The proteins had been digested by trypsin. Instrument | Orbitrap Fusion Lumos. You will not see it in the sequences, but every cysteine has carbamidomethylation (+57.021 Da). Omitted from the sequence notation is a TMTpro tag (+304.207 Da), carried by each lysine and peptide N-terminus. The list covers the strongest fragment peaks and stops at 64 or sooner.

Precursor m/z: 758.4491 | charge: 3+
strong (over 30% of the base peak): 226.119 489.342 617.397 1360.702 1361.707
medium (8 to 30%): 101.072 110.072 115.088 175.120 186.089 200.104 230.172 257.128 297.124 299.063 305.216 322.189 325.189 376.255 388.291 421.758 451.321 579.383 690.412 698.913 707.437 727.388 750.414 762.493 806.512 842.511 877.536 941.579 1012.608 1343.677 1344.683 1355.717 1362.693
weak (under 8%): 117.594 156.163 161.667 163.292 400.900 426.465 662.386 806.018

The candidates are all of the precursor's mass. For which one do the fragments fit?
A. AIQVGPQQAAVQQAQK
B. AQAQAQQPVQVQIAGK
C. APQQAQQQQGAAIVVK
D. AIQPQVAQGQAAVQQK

Final answer: D, AIQPQVAQGQAAVQQK.

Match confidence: 0.99
Peak annotations:
- 617.397: b3
- 489.342: b2
- 451.321: y1
- 842.511: b5
- 376.255: b1
- 579.383: y2
- 1012.608: b7
- 806.512: y4
- 690.412: y3-NH3
- 305.216: intact tag
- 101.072: immonium Q
- 707.437: y3
- 941.579: b6
- 325.189: int(PQV)
- 877.536: y5